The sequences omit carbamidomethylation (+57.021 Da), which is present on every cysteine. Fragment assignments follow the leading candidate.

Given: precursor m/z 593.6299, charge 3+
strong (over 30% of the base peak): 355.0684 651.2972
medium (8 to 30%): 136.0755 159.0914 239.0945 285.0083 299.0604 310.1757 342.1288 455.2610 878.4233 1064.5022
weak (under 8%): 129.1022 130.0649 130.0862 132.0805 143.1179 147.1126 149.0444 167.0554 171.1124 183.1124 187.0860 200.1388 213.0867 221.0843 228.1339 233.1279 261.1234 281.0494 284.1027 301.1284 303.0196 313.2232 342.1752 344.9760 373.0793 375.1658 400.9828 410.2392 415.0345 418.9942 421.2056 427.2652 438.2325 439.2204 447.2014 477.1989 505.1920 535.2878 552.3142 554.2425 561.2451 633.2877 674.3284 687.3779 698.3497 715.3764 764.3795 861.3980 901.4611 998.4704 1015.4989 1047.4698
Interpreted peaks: y1 +K = 147.11, y2 +Y = 310.18, y3 +E = 439.22, y4 +D = 554.24, y5 +P = 651.30, y6 +I = 764.38, y7 +N = 878.42, y8 +W = 1064.50, b2 +LG = 171.11, b3 +G = 228.13, b5 +LN = 455.26, b6 +P = 552.31, b7 +Y = 715.38, b8 +W = 901.46, b9 +N = 1015.50, y1-H2O = 129.10, y1-NH3 = 130.09, y3-H2O = 421.21, y5-H2O = 633.29, y7-NH3 = 861.40, y8-NH3 = 1047.47, b5-NH3 = 438.23, b6-NH3 = 535.29, b7-NH3 = 698.35, b9-NH3 = 998.47, a2 = 143.12, a3 = 200.14, a5 = 427.27, a7 = 687.38, int PD = 213.09, int PY-CO = 233.13, int PY = 261.12, int WN = 301.13, int PDE = 342.13, int GGLN = 342.18, int NPY = 375.17, int PYW = 447.20, int PDEY = 505.19, int NPYW = 561.25, int PYWNI = 674.33, Imm-Y = 136.08, Imm-W = 159.09
Best candidate: LGGLNPYWNIPDEYK
Probability correct: 99%
Formula: C84H119N19O24
Monoisotopic mass: 1777.8675 Da
Share of listed intensity explained: 57%
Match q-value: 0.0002
Source protein: Protein involved in gliding motility SprC (SAMN05444388_108160, A0A1M5RIS8)
Residues: 410-424

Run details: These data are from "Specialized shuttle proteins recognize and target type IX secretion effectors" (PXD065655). The sample under study is from Flavobacterium johnsoniae. Experimental condition: strain: CJ1827 (streptomycin-resistant derivative of ATCC 17061); material: cell lysate; medium: Casitone Yeast Extract (CYE); extract: anti-GFP co-immunoprecipitation after DSSO cross-linking. The proteins had been digested by trypsin. Analysis was carried out on Q Exactive Plus. The software merged each recognised isotope cluster into one peak at charge 1.